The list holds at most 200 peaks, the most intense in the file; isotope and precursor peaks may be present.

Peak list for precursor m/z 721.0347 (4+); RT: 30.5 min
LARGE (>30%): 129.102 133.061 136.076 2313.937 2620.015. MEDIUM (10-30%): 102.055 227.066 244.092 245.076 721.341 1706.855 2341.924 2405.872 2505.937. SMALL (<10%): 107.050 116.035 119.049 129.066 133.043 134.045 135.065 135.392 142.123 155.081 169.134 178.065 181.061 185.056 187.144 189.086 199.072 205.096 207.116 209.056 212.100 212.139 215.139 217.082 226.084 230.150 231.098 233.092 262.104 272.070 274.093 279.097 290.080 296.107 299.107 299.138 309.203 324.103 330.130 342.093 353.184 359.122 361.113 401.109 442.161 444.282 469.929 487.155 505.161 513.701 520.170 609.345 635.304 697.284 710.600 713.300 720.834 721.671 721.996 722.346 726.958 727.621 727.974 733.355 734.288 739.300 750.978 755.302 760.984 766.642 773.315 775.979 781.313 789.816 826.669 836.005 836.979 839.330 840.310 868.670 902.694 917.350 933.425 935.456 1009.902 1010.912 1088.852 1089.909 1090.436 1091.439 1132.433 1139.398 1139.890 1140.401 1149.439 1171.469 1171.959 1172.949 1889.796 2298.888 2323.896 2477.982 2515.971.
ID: LTKTEC(cam)EAC(cam)NC(cam)HGKAEEC(cam)YYDEN
Conf.: almost certain, 99%
Monoisotopic mass: 2880.1095 Da; Precursor mass error: +0.1 ppm; Explained intensity: 59%; Backbone bonds with an ion: 10 of 22; Protein match: Laminin subunit alpha-2 (LAMA2, P24043); Position in protein: 336-358; Observed mass: 2880.110 Da; Residues whose order the peaks leave open: L1-T2, K3-T4, E5-C6, E7-A8, C9-G13, K14-E16, E17-C18, Y20-D21
Peak annotations: 133.061 = y1, 2620.015 = b21, 136.076 = Imm-Y, 2313.937 = a19, 2341.924 = b19, 102.055 = Imm-E, 244.092 = y2-H2O, 245.076 = y2-NH3, 133.043 = Imm-C(cam), 2323.896 = b19-H2O, 1889.796 = b16, 296.107 = int. C(cam)Y-CO, 187.144 = a2, 279.097 = int. YD, 215.139 = b2, 444.282 = b4, 290.080 = int. EC(cam), 230.150 = int. TK, 726.958 = b18(3+), 116.035 = y1-NH3, 324.103 = int. C(cam)Y, 1171.469 = b19(2+), 262.104 = y2, 442.161 = int. YYD, 359.122 = y3-H2O, 781.313 = b13(2+), 272.070 = int. EC(cam)-H2O, 733.355 = b6, 933.425 = b8, 520.170 = int. TEC(cam)E, 231.098 = int. TE, 134.045 = Imm-C(cam) isotope, 212.139 = int. TK-H2O, 330.130 = int. AEE

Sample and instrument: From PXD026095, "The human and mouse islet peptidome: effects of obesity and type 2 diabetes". The study covers Homo sapiens and Mus musculus. Sample preparation did not include digestion with a protease. Mass spectrometer used: Q Exactive.